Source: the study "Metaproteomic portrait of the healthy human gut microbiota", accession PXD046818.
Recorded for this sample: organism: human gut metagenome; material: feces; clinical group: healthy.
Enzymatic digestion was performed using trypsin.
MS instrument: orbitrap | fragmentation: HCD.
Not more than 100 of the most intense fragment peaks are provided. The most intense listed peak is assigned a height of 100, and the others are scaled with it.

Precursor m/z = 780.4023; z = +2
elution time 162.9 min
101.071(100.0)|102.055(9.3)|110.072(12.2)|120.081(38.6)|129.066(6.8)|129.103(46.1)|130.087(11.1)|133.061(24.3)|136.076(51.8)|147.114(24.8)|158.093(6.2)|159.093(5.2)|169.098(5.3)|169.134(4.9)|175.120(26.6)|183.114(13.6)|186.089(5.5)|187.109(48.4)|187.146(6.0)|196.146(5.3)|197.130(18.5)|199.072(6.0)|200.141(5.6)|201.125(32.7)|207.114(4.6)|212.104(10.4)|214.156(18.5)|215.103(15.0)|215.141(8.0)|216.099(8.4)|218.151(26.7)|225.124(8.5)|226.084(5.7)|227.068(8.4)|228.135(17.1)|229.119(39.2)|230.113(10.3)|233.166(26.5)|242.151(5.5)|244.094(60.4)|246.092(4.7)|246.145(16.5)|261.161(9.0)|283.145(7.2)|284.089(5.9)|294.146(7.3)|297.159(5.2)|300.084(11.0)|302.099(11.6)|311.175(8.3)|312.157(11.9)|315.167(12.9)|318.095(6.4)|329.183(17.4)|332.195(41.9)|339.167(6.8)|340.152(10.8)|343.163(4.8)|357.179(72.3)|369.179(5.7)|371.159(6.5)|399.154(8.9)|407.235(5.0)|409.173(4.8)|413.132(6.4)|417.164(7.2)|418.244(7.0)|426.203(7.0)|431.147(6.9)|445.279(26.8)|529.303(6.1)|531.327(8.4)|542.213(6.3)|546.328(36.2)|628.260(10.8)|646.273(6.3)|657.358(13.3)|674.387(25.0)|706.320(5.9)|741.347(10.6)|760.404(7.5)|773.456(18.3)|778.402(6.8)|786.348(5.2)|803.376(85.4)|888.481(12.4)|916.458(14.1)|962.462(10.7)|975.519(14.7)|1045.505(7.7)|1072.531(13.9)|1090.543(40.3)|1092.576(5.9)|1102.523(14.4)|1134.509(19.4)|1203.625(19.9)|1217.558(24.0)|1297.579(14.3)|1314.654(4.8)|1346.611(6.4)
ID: IDQLS[Formyl]SDVQTLNAK
Estimated probability: 0.90
PTMs: formylation on S5
Theoretical neutral mass: 1558.7839 Da
Error: +4.0 ppm
Explained intensity: 44%
Bond coverage: 12 of 13
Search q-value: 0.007
Order not shown by the fragments: I1-D2
Annotated peaks: y(1) 147.114, y(2) 218.151, y(3) 332.195, y(4) 445.279, y(5) 546.328, y(6) 674.387, y(7) 773.456, y(8) 888.481, y(9) 975.519, y(10) 1090.543, y(11) 1203.625, b(2) 229.119, b(3) 357.179, y(1)-H2O 129.103, y(1)-NH3 130.087, y(2)-H2O 200.141, y(3)-NH3 315.167, y(5)-NH3 529.303, y(6)-NH3 657.358, y(10)-H2O 1072.531, y(12)-NH3 1314.654, b(3)-H2O 339.167, b(3)-NH3 340.152, a(2) 201.125, a(3) 329.183, internal S[Formyl]SD-H2O 300.084, internal S[Formyl]SD 318.095, internal DVQ 343.163, internal S[Formyl]SDV 417.164, Imm-Q 101.071